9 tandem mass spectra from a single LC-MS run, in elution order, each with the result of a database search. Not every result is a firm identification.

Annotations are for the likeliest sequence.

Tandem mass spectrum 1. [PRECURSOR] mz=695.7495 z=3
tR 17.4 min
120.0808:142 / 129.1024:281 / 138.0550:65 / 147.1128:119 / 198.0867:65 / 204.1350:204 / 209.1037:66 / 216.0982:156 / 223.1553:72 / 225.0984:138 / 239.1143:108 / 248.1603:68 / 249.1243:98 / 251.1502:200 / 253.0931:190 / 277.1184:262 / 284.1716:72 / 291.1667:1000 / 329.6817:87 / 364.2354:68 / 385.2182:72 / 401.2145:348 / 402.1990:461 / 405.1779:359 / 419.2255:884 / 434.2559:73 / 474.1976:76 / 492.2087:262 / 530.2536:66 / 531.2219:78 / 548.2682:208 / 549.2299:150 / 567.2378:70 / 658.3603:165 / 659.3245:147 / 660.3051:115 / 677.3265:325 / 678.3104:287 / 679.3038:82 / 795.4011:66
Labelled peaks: none made
Match: unassigned

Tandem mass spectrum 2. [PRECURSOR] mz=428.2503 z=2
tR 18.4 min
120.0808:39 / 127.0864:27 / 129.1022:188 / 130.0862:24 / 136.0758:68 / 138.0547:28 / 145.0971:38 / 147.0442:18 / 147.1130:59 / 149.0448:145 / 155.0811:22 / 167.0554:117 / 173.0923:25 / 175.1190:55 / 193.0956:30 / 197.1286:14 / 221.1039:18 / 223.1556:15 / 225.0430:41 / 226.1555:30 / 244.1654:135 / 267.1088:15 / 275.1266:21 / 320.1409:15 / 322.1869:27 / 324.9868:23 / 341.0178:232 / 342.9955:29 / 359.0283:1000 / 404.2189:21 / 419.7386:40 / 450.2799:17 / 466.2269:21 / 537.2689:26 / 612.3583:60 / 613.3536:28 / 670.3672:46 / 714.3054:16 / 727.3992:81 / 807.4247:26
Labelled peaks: 147.1130 -> y(1), 244.1654 -> y(2), 727.3992 -> y(7), 129.1022 -> y(1)-H2O, 130.0862 -> y(1)-NH3, 226.1555 -> y(2)-H2O, 419.7386 -> p-NH3^2
Match: KDGPTLPK
Chance of being right: 0.55

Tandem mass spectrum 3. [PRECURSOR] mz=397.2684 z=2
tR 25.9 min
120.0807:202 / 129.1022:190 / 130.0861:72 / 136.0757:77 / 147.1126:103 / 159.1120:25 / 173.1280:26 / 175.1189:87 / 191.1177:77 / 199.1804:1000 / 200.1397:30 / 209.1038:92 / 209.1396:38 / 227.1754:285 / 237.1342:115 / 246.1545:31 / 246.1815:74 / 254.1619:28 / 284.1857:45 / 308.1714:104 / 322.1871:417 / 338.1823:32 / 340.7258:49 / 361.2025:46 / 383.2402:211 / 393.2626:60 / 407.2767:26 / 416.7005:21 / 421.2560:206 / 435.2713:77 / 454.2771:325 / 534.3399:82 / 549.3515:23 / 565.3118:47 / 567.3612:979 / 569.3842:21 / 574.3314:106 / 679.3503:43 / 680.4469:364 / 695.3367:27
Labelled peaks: 147.1126 -> y(1), 246.1815 -> y(2), 383.2402 -> y(3), 454.2771 -> y(4), 567.3612 -> y(5), 284.1857 -> y(5)^2, 680.4469 -> y(6), 340.7258 -> y(6)^2, 227.1754 -> b(2), 129.1022 -> y(1)-H2O, 130.0861 -> y(1)-NH3, 199.1804 -> a(2), 209.1038 -> AH internal, 209.1396 -> HV-CO internal, 237.1342 -> HV internal, 308.1714 -> AHV internal, 322.1871 -> IAH internal, 421.2560 -> IAHV internal, 435.2713 -> LIAH internal
Match: LLIAHVK
Chance of being right: 0.95

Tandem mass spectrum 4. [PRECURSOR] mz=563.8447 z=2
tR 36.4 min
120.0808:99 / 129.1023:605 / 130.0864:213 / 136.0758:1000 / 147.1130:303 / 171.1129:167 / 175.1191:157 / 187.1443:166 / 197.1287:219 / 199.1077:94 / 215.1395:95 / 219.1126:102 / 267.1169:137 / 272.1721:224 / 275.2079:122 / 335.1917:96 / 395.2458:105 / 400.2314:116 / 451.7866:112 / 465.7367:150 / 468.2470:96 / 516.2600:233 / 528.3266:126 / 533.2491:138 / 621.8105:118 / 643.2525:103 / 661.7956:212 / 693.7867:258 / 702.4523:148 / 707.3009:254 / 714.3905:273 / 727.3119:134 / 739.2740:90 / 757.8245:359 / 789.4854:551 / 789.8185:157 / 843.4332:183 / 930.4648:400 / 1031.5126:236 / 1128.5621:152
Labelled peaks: none made
Match: no peptide assigned

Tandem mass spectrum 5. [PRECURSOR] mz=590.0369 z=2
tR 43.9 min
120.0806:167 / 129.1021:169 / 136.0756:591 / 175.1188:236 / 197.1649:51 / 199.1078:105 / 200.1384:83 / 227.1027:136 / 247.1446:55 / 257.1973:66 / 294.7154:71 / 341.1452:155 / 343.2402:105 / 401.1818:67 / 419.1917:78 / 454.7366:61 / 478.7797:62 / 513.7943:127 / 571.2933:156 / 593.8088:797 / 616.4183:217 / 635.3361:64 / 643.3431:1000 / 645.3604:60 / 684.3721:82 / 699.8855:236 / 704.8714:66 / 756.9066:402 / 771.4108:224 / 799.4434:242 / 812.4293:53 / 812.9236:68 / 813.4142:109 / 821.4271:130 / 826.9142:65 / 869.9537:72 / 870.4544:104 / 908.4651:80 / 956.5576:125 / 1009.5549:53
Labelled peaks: none made
Match: no peptide assigned

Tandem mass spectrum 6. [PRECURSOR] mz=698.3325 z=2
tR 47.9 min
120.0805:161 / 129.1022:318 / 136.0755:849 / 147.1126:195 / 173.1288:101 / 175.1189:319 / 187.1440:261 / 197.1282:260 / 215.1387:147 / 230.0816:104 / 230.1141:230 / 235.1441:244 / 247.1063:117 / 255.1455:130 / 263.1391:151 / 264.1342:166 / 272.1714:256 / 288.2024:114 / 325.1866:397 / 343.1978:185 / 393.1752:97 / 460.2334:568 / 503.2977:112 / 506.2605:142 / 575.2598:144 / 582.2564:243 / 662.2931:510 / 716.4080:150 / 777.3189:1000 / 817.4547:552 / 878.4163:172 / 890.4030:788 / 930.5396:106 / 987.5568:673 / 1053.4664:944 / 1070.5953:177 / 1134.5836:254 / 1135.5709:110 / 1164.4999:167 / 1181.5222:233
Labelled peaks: none made
Match: unknown

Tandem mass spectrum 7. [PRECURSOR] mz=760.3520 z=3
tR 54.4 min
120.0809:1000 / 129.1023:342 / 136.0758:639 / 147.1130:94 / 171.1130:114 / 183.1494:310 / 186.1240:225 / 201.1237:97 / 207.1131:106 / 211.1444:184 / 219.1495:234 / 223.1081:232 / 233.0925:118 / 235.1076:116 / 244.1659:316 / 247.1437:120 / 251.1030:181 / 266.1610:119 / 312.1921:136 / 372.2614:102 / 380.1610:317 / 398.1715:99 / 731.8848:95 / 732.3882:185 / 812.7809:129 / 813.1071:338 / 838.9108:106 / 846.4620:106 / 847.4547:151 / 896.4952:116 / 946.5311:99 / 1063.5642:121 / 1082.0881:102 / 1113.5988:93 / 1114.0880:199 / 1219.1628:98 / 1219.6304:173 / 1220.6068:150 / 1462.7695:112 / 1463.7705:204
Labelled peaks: none made
Match: no peptide assigned

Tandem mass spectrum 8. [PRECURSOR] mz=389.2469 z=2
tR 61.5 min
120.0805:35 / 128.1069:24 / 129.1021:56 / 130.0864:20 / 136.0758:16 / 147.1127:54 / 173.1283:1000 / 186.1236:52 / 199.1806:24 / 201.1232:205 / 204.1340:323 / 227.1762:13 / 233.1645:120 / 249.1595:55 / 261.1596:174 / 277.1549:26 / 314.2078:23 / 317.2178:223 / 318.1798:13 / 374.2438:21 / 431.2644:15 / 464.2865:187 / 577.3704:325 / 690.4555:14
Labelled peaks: 147.1127 -> y(1), 204.1340 -> y(2), 317.2178 -> y(3), 464.2865 -> y(4), 577.3704 -> y(5), 690.4555 -> y(6), 201.1232 -> b(2), 314.2078 -> b(3), 129.1021 -> y(1)-H2O, 130.0864 -> y(1)-NH3, 186.1236 -> y(2)-H2O, 173.1283 -> a(2), 199.1806 -> LL-CO internal, 227.1762 -> LL internal, 233.1645 -> LF-CO internal, 261.1596 -> LF internal, 318.1798 -> FIG internal, 374.2438 -> LLF internal, 431.2644 -> LFIG internal, 120.0805 -> Imm-F
Match: SLLFIGK
Chance of being right: 0.95

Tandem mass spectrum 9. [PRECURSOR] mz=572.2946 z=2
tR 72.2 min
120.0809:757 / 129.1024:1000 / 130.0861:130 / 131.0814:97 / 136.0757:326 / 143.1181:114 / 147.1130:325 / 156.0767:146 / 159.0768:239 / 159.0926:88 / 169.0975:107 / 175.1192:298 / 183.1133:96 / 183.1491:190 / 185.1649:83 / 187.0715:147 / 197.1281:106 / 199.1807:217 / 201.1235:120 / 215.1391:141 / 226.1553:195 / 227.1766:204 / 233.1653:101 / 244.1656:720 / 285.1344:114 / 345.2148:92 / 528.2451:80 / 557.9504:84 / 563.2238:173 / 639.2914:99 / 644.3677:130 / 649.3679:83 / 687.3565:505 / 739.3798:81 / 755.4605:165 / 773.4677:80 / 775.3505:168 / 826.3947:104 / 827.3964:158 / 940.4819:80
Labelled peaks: none made
Match: not identified

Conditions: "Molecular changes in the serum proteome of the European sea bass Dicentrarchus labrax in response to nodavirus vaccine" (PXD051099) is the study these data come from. This one is from Dicentrarchus labrax. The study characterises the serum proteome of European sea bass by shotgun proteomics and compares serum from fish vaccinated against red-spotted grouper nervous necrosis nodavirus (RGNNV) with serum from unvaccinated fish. Recorded for this sample: material: blood serum. The protease here was trypsin. Acquired on Orbitrap Exploris 480.